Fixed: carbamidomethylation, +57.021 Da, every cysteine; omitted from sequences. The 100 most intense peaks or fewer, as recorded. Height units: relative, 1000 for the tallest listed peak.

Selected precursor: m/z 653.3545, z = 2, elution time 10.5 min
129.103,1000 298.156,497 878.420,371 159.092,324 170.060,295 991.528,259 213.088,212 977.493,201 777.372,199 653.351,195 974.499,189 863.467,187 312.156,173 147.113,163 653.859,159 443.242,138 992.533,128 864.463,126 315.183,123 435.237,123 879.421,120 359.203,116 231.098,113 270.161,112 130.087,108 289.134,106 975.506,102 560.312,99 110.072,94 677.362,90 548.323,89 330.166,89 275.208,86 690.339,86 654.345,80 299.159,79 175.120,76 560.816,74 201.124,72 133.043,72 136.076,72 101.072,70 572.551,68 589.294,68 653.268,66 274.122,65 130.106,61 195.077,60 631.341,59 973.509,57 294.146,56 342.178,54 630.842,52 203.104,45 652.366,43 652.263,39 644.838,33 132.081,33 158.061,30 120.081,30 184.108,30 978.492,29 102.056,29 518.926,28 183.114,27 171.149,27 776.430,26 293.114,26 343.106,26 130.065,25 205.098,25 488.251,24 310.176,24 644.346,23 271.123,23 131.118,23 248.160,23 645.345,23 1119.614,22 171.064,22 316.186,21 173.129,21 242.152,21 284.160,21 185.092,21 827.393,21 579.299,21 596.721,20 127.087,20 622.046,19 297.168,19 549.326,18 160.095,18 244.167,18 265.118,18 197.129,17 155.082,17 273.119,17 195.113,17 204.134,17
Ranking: {"WKQSVELCKK": 0.99}
Mods: only the fixed ones
Formula: C58H96N16O16S
Mass error: +2.6 ppm
Backbone bonds with an ion: 9 of 9
Precursor neutral mass: 1304.694 Da
Order not fixed by the main ion series: none
Peak annotations:
101.072	immonium Q
102.056	immonium E
129.103	y1-18
130.087	y1-17
130.106	y1-18 isotope
133.043	immonium C(cam)
147.113	y1
159.092	immonium W
160.095	immonium W isotope
275.208	y2
297.168	b2-18
298.156	b2-17
299.159	b2-17 isotope
315.183	b2
316.186	b2 isotope
435.237	y3
443.242	b3
548.323	y4
549.326	y4 isotope
560.312	y9^2
560.816	y9^2 isotope
644.346	parent-18^2
644.838	parent-17^2
645.345	parent-17^2 isotope
653.351	parent^2
677.362	y5
776.430	y6
863.467	y7
864.463	y7 isotope
973.509	y8-18
974.499	y8-17
975.506	y8-17 isotope
991.528	y8
992.533	y8 isotope
1119.614	y9

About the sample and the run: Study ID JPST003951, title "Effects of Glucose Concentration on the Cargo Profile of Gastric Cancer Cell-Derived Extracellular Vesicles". The biological source of the sample is Mus musculus. The study asks how glucose availability shapes the cargo of extracellular vesicles released by gastric cancer cells. GAN-KP mouse gastric cancer cells were cultured in normal glucose, high glucose or long-term high glucose (a model of chronic diabetes), and EVs from the conditioned media were profiled by proteomics and transcriptomics. Sample conditions: strain: GAN-KP gastric cancer cells; material: extracellular vesicles from conditioned medium. The protease here was trypsin. What were the spectra measured on? Q Exactive.